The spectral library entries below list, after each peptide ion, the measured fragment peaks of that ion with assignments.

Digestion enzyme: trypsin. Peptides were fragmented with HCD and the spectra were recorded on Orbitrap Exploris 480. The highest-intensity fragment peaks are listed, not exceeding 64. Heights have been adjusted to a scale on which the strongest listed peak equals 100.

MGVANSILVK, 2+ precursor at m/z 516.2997
101.071   10 / 102.055   17 / 104.053   53 "M immonium" / 110.071   13 / 115.086   7 /
120.081   61 / 129.066   9 / 129.102   26 "y1-H2O" / 130.086   16 "y1-NH3" / 136.075   22 /
138.055   6 / 143.118   7 / 145.061   6 / 147.113   25 "y1" / 157.133   18 /
161.074   6 "a2" / 169.133   94 / 171.112   8 / 175.119   25 / 183.150   5 /
185.128   12 / 187.107   10 / 187.144   6 / 189.069   36 "b2" / 197.128   6 /
199.180   6 / 201.123   10 / 207.113   5 / 215.139   5 / 217.136   52 /
219.131   26 / 245.132   9 / 246.180   7 "y2" / 247.128   7 / 288.137   17 "b3" /
288.200   9 / 321.195   19 / 359.266   7 "y3" / 360.158   10 / 362.157   13 /
499.770   10 / 555.230   13 / 556.230   19 / 556.816   5 / 557.232   25 /
604.318   5 / 664.361   8 / 668.316   9 / 669.321   20 / 670.320   25 /
673.424   20 "y6" / 744.459   50 "y7" / 783.345   15 / 784.346   59 / 785.345   70 /
786.346   100 / 818.457   7 / 843.532   12 "y8" / 846.443   6 / 848.431   8 /
900.549   39 "y9" / 916.376   11 / 917.383   46 / 919.428   7
Probability correct: 99%

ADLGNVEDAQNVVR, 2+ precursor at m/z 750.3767
120.081   3 / 129.102   4 / 141.066   3 / 147.113   5 / 169.133   5 /
171.113   3 "int. LG" / 172.071   5 "int. GN" / 175.119   13 "y1" / 186.123   3 / 187.071   5 "b2" /
197.128   6 / 201.123   3 "int. DL-CO" / 213.086   5 / 217.133   3 / 229.118   3 "int. DL" /
239.066   4 / 271.140   3 "int. GNV" / 274.187   10 "y2" / 285.155   7 "int. LGN" / 286.138   3 "int. DLG" /
300.154   5 "b3" / 314.133   3 / 341.109   3 / 356.230   5 "y3-NH3" / 357.176   5 "b4" /
360.155   5 / 373.255   4 "y3" / 384.225   4 "int. LGNV" / 400.182   3 "int. DLGN" / 408.187   2 /
426.198   7 / 454.192   18 "b5-NH3" / 471.218   9 "b5" / 487.298   9 "y4" / 525.266   7 /
540.288   2 / 542.297   4 / 553.263   8 "b6-NH3" / 570.287   10 "b6" / 615.356   10 "y5" /
648.346   3 / 668.307   4 / 682.306   3 "b7-NH3" / 686.394   21 "y6" / 700.305   9 /
717.841   4 / 741.352   3 / 741.857   3 "prec-NH3 2+" / 801.419   34 "y7" / 912.455   5 "y8-H2O" /
913.446   4 / 926.363   3 / 930.462   100 "y8" / 940.446   4 / 983.455   3 /
1029.530   30 "y9" / 1040.466   4 / 1054.495   3 / 1143.574   16 "y10" / 1155.476   4 /
1183.554   6 / 1200.597   26 "y11" / 1240.559   3 / 1302.553   4
Probability correct: 99%

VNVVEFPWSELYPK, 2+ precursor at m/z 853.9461
101.071   41 / 120.081   51 "F immonium" / 129.103   9 "y1-H2O" / 136.076   15 "Y immonium" / 147.113   10 "y1" /
169.097   11 / 169.134   11 / 171.150   9 / 175.119   14 / 185.129   9 /
186.124   14 "a2" / 197.092   9 "b2-NH3" / 197.128   10 / 199.181   8 / 200.139   18 /
214.119   100 "b2" / 227.176   11 / 228.133   25 / 229.118   8 "int. VE" / 235.108   42 /
244.166   24 "y2" / 263.103   16 / 268.167   8 / 276.134   13 / 280.129   8 /
284.126   14 / 288.204   9 / 313.187   71 "b3" / 341.221   19 / 367.234   9 /
391.164   12 / 407.229   9 "y3" / 412.256   11 "b4" / 442.227   13 "int. NVVE" / 454.304   14 /
474.266   10 / 480.210   16 / 498.217   11 / 541.298   9 "b5" / 589.302   11 /
603.304   8 / 674.343   23 / 675.354   10 / 718.346   14 / 754.338   18 /
776.367   13 "int. PWSELY" / 780.365   12 / 787.430   12 / 844.453   36 / 846.439   9 /
890.422   10 / 1019.521   63 "y8" / 1045.566   13 / 1052.484   13 / 1146.568   10 /
1153.531   22 / 1166.587   46 "y9" / 1235.636   13 / 1252.605   17 / 1295.630   43 "y10" /
1321.663   8 / 1394.706   35 "y11" / 1395.691   19 / 1431.730   12
Probability correct: 99%